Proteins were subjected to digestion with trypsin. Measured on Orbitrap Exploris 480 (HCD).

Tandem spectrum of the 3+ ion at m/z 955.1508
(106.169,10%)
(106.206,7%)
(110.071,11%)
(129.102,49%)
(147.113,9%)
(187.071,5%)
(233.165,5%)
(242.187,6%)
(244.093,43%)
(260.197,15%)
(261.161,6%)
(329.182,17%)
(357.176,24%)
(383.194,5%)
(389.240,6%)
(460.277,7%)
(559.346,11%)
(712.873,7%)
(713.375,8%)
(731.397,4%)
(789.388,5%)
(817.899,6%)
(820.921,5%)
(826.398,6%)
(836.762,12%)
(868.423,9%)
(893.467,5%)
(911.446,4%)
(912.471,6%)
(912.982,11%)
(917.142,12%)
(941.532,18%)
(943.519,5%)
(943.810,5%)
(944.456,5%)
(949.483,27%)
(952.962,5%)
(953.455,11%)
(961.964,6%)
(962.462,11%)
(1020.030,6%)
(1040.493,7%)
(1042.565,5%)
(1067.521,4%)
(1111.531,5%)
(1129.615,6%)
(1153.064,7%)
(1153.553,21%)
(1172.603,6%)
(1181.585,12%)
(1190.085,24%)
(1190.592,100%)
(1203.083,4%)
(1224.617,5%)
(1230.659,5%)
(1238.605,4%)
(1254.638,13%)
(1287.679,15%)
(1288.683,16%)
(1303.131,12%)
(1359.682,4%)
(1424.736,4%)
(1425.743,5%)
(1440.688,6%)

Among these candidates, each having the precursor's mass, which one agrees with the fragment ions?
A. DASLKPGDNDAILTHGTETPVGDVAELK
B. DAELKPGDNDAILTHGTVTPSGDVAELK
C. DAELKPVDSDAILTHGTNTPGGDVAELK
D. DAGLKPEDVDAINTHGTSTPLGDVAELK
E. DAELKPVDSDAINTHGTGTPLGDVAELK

Answer D: DAGLKPEDVDAINTHGTSTPLGDVAELK. A count of matched b and y ions gives 8 for A, 9 for B, 9 for C, 25 for D and 13 for E.

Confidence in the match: very strong, 99%
Peaks accounted for:
110.071  Imm-H
129.102  y(1)-H2O
147.113  y(1)
187.071  b(2)
242.187  y(2)-H2O
244.093  b(3)
260.197  y(2)
329.182  y(6)-NH3++
357.176  b(4)
383.194  internal-PLGD
389.240  y(3)
460.277  y(4)
559.346  y(5)
712.873  y(14)++
713.375  y(7)-H2O
731.397  y(7)
826.398  b(8)
911.446  b(18)++
912.471  y(18)++
941.532  y(9)
949.483  parent-NH3+++
952.962  b(19)-H2O++
953.455  b(19)-NH3++
961.964  b(19)++
962.462  b(19)++ iso1
1040.493  b(10)
1042.565  y(10)
1111.531  b(11)
1129.615  y(11)
1153.064  b(23)++
1181.585  y(23)-NH3++
1190.085  y(23)++
1224.617  b(12)
1230.659  y(12)
1287.679  y(13)
1288.683  y(13) iso1
1424.736  y(14)
1425.743  y(14) iso1